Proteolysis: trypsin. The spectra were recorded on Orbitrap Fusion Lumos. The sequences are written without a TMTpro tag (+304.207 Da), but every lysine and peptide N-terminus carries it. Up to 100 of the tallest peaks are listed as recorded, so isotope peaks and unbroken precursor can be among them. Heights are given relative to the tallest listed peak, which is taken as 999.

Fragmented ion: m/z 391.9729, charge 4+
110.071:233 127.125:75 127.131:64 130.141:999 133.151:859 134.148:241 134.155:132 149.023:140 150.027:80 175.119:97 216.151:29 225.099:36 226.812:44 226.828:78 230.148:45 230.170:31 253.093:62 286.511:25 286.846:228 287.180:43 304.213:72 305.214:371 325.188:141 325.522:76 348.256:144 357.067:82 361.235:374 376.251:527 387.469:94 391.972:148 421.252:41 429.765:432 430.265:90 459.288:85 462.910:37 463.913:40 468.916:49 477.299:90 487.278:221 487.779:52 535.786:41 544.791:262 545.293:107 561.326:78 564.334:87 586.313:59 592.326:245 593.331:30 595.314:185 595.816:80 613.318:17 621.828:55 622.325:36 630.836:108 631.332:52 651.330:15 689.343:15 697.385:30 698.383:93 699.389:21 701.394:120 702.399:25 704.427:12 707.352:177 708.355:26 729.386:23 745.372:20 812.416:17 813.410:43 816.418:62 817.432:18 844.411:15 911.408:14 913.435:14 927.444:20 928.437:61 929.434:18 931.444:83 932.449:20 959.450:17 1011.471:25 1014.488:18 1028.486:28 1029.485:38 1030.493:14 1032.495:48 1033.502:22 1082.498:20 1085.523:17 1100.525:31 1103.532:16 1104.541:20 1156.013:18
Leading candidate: ATDDHNKR
Posterior probability: 0.99
Mods: only the fixed ones | Elemental formula: C53[13C]14H111N17[15N]4O21 | Calculated mass: 1563.8614 Da | Mass error: +0.7 ppm | Explained intensity: 79% | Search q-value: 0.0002 | Measured neutral mass: 1563.862 Da | Residues the ladder does not order: none
Fragment annotation: H immonium (110.071), reporter (127.125), reporter (127.131), reporter (130.141), reporter (133.151), reporter (134.148), reporter (134.155), y1 (175.119), internal-DH-CO (225.099), internal-DH (253.093), y4^3 (286.846), y4^3 isotope (287.180), y2^2 (304.213), whole tag (305.214), y5^3 (325.188), y5^3 isotope (325.522), a1 (348.256), y3^2 (361.235), b1 (376.251), prec-H2O^4 (387.469), prec^4 (391.972), y4-NH3^2 (421.252), y4^2 (429.765), y4^2 isotope (430.265), b2-H2O (459.288), b2 (477.299), y5^2 (487.278), y5^2 isotope (487.779), y6-H2O^2 (535.786), y6^2 (544.791), y6^2 isotope (545.293), a3 (564.334), y7-H2O^2 (586.313), b3 (592.326), b3 isotope (593.331), y7^2 (595.314), y7^2 isotope (595.816), b4-H2O (689.343), b4 (707.352), b4 isotope (708.355), a5 (816.418), b5 (844.411)